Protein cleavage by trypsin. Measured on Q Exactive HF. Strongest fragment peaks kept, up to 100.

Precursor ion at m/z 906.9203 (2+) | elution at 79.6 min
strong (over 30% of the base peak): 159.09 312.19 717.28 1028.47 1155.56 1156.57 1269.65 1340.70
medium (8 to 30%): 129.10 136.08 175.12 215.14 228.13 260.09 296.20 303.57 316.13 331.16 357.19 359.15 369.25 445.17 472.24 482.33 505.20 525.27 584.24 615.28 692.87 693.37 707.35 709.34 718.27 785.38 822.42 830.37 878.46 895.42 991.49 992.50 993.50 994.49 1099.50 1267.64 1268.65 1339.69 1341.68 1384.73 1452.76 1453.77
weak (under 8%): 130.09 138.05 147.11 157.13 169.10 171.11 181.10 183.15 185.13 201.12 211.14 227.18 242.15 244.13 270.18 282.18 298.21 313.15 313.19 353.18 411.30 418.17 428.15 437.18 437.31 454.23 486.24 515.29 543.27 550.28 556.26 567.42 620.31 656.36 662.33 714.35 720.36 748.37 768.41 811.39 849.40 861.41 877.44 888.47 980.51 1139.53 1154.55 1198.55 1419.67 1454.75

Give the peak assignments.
[(1028.47, "y9"), (717.28, "y6"), (159.09, "imm W"), (1099.50, "y10"), (830.37, "y7"), (615.28, "b5"), (505.20, "y4"), (785.38, "b7"), (357.19, "b3"), (171.11, "b2"), (714.35, "b6"), (418.17, "y3"), (486.24, "b4")]

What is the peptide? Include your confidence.
  GLWEEVAPTLPDSHFD (confidence 0.99)

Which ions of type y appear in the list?
y3, y4, y6, y7, y9 and y10.

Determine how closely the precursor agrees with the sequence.
Error -5.8 ppm vs. calculated m/z 906.9256.

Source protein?
Guanidinoacetate N-methyltransferase (GAMT, Q2TBQ3), residues 115 to 130.

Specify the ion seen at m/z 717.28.
At m/z 717.28: y6, corresponding to the last 6 residues (PDSHFD), charge 1+.